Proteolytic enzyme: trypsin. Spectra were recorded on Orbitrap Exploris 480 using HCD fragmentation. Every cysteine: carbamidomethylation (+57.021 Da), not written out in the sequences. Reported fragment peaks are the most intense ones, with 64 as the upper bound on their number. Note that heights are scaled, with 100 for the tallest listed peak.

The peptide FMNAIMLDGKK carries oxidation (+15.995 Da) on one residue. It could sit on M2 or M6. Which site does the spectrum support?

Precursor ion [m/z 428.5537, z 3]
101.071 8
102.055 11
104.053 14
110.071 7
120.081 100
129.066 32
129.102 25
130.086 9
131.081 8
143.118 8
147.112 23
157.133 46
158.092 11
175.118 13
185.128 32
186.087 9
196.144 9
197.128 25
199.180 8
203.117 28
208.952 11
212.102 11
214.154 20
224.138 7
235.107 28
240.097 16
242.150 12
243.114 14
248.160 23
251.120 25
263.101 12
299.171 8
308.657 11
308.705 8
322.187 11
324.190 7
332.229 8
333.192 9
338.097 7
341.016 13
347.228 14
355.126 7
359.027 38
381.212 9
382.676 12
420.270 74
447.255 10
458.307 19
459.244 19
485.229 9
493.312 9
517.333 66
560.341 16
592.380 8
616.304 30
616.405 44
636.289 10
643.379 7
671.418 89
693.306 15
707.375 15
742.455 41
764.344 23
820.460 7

Putting the modification on M6 matches y6 at 707.375 and y7 at 820.460; putting it on M2 does not. The site is M6, and the peptide is written FMNAIM(+15.99)LDGKK.

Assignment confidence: 99%
Peak assignments: 104.05 (immonium M); 120.08 (immonium F); 129.10 (y1-H2O); 130.09 (y1-NH3); 147.11 (y1); 251.12 (a2); 332.23 (y3); 447.26 (y4); 560.34 (y5); 643.38 (y6-CH4SO); 707.38 (y6); 820.46 (y7)
Probably co-isolated: LAGGVAVIR/2 at m/z 428.27, with 175.12 (y1); 185.13 (b2); 242.15 (b3); 299.17 (b4); 458.31 (y4); 671.42 (y7); 742.46 (y8)